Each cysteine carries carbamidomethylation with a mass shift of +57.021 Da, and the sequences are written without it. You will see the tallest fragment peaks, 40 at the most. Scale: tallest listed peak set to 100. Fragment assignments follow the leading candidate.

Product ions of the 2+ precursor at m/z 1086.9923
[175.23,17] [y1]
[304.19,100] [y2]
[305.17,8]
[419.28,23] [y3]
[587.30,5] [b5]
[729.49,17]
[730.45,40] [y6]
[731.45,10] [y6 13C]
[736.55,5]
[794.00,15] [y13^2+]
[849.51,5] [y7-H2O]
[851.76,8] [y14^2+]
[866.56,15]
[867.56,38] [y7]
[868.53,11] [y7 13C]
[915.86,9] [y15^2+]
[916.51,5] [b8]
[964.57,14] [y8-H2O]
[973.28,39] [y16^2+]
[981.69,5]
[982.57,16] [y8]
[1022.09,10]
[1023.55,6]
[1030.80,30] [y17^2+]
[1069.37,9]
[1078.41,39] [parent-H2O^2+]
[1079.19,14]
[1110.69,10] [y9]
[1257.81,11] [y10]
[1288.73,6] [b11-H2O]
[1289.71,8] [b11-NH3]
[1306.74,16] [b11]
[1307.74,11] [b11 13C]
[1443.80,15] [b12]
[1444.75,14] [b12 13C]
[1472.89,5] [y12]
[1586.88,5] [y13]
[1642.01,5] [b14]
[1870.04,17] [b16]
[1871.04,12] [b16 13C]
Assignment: IN(+0.98)NEDNSQFKDHPTLN(+0.98)ER
Probability correct: 65%
Lower-ranked matches: INN(+0.98)EDNSQFKDHPTLN(+0.98)ER (prob. 30%)
The doubt is over which residue is modified.
Protein's organism: Homo sapiens; Observed mass: 2171.970 Da

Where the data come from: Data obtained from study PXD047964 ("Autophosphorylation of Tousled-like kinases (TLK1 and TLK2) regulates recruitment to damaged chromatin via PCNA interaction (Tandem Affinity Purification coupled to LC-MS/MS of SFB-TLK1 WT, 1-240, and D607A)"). Sample origin: Homo sapiens. Sample details: strain: HEK293T; material: cells; treatment: tandem affinity purification with SFB-TLK1 bait; extract: streptavidin and S-protein affinity purified complexes. Proteolytic enzyme: trypsin. Run on Orbitrap Fusion Lumos. Low-resolution MS/MS; allow 0.5 m/z on fragment masses.